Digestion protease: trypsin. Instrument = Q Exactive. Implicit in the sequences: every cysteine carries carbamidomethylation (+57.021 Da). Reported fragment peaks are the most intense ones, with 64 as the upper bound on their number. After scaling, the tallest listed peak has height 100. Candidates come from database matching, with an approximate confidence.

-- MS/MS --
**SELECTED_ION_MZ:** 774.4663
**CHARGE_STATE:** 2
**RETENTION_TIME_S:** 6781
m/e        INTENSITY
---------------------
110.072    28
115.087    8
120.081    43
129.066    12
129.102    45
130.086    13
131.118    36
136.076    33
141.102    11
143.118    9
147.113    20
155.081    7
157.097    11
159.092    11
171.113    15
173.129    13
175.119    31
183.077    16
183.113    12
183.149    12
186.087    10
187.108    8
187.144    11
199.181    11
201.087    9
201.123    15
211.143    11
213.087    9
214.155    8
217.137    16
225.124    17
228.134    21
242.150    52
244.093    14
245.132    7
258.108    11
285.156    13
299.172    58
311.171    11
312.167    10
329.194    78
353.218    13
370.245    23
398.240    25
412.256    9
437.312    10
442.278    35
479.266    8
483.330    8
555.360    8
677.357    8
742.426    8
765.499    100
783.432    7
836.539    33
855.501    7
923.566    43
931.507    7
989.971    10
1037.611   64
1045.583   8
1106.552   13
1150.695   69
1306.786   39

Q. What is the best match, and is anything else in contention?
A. LQGVLNSAPLLLPGR (very strong)

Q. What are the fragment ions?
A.
129.102 int. GV-28
155.081 int. PG
157.097 int. GV
175.119 y1
183.149 int. PL-28
186.087 int. QG
211.143 int. PL
214.155 a2
225.124 b2-17
228.134 int. LN
242.150 b2
285.156 int. QGV
299.172 b3
312.167 y3-17
329.194 y3
370.245 a4
398.240 b4
437.312 int. PLLL
442.278 y4
555.360 y5
765.499 y7
783.432 b8
836.539 y8
923.566 y9
1037.611 y10
1150.695 y11
1306.786 y13

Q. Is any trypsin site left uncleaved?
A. Missed cleavages: none.

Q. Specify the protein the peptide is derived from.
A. NAD(P) transhydrogenase, mitochondrial (A0A8C4EZ45), residues 763 to 777; the same sequence is also encoded elsewhere (other genes: 5).

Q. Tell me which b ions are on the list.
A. b2, b3, b4 and b8.